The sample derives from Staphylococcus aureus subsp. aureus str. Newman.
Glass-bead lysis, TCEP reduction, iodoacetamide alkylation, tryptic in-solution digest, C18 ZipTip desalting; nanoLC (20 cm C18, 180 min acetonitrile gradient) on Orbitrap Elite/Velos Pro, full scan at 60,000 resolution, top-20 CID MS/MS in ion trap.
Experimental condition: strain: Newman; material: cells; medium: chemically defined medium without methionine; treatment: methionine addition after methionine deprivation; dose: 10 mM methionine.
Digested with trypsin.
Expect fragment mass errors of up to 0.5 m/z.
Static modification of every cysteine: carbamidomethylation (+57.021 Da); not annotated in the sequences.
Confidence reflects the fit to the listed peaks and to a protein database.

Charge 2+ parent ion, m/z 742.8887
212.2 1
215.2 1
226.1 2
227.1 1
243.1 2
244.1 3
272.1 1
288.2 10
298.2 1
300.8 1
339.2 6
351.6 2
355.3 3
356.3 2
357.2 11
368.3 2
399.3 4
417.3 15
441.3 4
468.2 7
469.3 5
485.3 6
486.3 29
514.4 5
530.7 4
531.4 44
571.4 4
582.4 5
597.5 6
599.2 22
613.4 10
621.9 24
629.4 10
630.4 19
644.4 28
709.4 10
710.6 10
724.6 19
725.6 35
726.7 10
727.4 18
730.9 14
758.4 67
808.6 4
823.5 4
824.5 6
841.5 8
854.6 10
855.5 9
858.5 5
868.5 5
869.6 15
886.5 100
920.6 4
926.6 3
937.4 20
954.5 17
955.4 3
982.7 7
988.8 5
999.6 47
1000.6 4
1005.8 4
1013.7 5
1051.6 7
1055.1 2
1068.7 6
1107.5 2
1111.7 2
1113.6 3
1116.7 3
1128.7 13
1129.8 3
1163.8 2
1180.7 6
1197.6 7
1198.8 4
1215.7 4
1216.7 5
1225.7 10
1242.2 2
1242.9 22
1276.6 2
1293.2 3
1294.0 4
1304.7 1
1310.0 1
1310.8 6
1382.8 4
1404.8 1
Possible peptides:
  IENELQNLNELR (confidence 99%)
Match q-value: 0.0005
From protein: Uncharacterized protein (NWMN_0414, A0A0H3K716)
Protein's organism: Staphylococcus aureus
Ions assigned: 215.2 a2, 243.1 b2, 288.2 y2, 339.2 b3-H2O, 357.2 b3, 399.3 y3-H2O, 417.3 y3, 468.2 b4-H2O, 486.3 b4, 531.4 y4, 571.4 a5, 582.4 b5-NH3, 599.2 b5, 621.9 y10 2+, 644.4 y5, 709.4 b6-H2O, 727.4 b6, 758.4 y6, 823.5 b7-H2O, 824.5 b7-NH3, 841.5 b7, 868.5 y7-H2O, 886.5 y7, 954.5 b8, 955.4 b8 13C, 999.6 y8, 1000.6 y8 13C, 1051.6 b9-NH3, 1068.7 b9, 1111.7 y9-NH3, 1128.7 y9, 1129.8 y9 13C, 1180.7 b10-NH3, 1197.6 b10, 1198.8 b10 13C, 1225.7 y10-NH3, 1242.9 y10